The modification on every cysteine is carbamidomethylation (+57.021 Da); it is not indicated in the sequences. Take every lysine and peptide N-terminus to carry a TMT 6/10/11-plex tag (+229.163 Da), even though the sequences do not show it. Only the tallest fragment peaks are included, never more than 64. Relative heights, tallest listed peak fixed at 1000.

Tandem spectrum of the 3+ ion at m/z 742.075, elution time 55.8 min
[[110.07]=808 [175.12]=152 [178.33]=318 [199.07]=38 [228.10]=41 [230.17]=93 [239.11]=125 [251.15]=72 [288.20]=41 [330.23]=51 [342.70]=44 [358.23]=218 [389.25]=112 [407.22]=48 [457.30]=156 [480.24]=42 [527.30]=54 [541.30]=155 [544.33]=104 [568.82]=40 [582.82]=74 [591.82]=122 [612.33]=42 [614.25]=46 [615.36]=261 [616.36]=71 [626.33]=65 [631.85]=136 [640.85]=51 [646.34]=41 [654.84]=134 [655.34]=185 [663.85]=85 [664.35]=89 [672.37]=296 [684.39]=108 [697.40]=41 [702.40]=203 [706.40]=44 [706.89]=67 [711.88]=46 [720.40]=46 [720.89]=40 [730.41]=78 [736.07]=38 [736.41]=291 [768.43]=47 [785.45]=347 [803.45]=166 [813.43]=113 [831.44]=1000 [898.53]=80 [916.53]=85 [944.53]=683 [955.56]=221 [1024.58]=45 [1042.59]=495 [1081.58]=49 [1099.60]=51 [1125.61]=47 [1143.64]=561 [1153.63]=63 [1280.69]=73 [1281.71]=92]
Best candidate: QVSASELHTSGILGPETLR
Match confidence: very high
Mods: only the fixed ones | Calculated mass: 2223.2062 Da | Protein: Epiplakin (EPPK1, P58107) | Species: Homo sapiens | Precursor neutral mass: 2223.203 Da
Explained peaks: imm H = 110.07, y1 = 175.12, whole tag = 230.17, internal HT = 239.11, internal LH = 251.15, y2 = 288.20, a1 = 330.23, b1 = 358.23, y3 = 389.25, b2 = 457.30, b8++ = 541.30, b3 = 544.33, b9-H2O++ = 582.82, b9++ = 591.82, b4 = 615.36, b10-H2O++ = 626.33, y12-H2O++ = 631.85, y12++ = 640.85, b11-H2O++ = 654.84, y6-NH3 = 655.34, b11++ = 663.85, b11++ 13C = 664.35, y6 = 672.37, b5-H2O = 684.39, y13++ = 697.40, b5 = 702.40, b12-NH3++ = 711.88, prec-H2O+++ = 736.07, prec-NH3+++ = 736.41, y7-NH3 = 768.43, y7 = 785.45, a6 = 803.45, b6-H2O = 813.43, b6 = 831.44, y8 = 898.53, a7 = 916.53, b7 = 944.53, y9 = 955.56, y10-H2O = 1024.58, y10 = 1042.59, b8 = 1081.58, y11 = 1143.64, y12 = 1280.69

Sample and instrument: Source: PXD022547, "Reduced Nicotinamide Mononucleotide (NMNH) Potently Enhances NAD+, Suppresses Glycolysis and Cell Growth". The sample analysed here came from Homo sapiens. Experimental condition: material: cultured cells. Digest: trypsin. MS/MS on Orbitrap Fusion Lumos, fragmentation by HCD.